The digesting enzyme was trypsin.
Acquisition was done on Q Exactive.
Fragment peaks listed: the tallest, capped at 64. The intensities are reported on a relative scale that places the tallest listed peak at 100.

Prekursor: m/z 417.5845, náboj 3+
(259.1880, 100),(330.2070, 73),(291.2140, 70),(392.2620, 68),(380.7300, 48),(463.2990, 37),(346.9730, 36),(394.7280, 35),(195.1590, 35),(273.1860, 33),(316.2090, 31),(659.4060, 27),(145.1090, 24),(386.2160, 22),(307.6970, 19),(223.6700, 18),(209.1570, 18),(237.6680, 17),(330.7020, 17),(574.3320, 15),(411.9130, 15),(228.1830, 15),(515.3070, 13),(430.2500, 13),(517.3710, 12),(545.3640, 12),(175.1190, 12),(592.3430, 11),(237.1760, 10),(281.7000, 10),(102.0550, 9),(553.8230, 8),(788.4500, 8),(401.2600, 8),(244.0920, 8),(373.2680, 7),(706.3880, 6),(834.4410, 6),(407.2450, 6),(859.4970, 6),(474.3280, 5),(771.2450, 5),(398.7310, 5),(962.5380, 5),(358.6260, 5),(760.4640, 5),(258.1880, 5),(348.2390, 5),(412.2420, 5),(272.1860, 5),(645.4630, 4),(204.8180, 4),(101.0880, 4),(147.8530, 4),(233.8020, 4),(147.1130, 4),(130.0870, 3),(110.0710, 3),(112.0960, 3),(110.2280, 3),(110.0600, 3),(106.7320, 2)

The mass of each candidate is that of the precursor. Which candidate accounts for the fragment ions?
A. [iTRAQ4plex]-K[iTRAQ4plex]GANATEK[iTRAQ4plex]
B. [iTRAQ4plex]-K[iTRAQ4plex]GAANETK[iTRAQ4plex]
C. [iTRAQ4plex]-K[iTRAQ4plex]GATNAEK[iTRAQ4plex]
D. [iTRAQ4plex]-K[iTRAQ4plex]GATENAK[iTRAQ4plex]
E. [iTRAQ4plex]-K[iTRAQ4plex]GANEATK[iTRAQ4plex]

Answer: E
The counts of b and y ions that match are 11 for A, 11 for B, 10 for C, 8 for D and 17 for E.

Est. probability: 99%
Peak labels:
ion	m/z
Imm-E	102.0550
intact tag	145.1090
b1²⁺	209.1570
b2²⁺	237.6680
int(NE)	244.0920
b3²⁺	273.1860
y1	291.2140
b4²⁺	330.2070
b5-NH3²⁺	386.2160
y2	392.2620
b5²⁺	394.7280
parent-NH3³⁺	411.9130
b6²⁺	430.2500
y3	463.2990
b2	474.3280
a3	517.3710
b3	545.3640
y4-H2O	574.3320
y4	592.3430
b4	659.4060
y5	706.3880
b5	788.4500
y7	834.4410
b6	859.4970